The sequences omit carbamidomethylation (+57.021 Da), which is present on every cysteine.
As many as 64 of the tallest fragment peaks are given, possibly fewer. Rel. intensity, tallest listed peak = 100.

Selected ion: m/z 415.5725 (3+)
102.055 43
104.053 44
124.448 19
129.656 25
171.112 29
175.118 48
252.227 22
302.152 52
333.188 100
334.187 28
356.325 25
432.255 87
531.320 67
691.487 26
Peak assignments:
ion	m/z
y_1	175.12
y_3	333.19
y_4	432.26
y_5	531.32
b_2	171.11
b_3	302.15
imm. E	102.06
imm. M	104.05
Peptide candidates:
1. LGMIVAEVVSAR, probability 99%
PTMs: none | Calculated monoisotopic mass: 1243.6958 Da | Error: -0.1 ppm | Backbone bonds with an ion: 6 of 11 | Protein's organism: Homo sapiens | Stretches of unproven order: L1-G2, I4-E7, S10-A11

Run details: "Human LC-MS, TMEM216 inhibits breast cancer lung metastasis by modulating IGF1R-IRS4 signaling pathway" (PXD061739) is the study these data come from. The sample comes from Homo sapiens. Sample conditions: strain: 293FT; material: cells; genotype: Flag-TMEM216 expression; treatment: Flag pull-down, bait TMEM216; extract: anti-Flag affinity eluate, SDS-PAGE gel band. Cleavage enzyme: trypsin. Note that the data were acquired on Q Exactive with HCD fragmentation.